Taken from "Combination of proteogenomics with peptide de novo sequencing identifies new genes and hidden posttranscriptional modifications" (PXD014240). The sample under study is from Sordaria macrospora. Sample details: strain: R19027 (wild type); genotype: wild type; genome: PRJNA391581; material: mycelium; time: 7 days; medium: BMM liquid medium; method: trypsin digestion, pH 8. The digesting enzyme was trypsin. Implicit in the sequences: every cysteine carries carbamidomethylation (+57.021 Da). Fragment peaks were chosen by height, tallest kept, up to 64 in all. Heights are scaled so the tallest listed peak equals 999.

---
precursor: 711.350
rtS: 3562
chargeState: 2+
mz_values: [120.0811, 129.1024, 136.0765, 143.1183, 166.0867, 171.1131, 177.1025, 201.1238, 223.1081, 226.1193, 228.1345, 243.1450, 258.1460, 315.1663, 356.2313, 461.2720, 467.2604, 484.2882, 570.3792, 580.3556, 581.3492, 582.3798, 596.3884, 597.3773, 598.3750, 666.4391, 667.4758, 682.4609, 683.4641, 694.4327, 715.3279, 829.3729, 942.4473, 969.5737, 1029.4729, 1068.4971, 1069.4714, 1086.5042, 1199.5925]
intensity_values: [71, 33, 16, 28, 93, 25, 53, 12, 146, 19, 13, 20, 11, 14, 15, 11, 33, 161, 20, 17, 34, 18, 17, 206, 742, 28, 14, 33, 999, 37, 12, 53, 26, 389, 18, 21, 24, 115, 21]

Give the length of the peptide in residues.
Residue count: 13.

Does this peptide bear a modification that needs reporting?
The answer is no.

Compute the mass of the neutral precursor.
Multiplying (m/z − 1.00728) by 2 gives a neutral mass of 1420.685 Da.

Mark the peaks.
166.0867 y1 +F, 223.1081 y2 +G, 243.1450 b2 +NK, 356.2313 b3 +L, 715.3279 b6 +DED, 829.3729 b7 +N, 942.4473 b8 +L, 1029.4729 b9 +S, 1086.5042 b10 +G, 1199.5925 b11 +I, 226.1193 b2-17, 1068.4971 b10-18, 1069.4714 b10-17, 120.0811 imm. F

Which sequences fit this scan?
NKLDEDNLSGIGF
Posterior probability: 99%
Not ruled out: none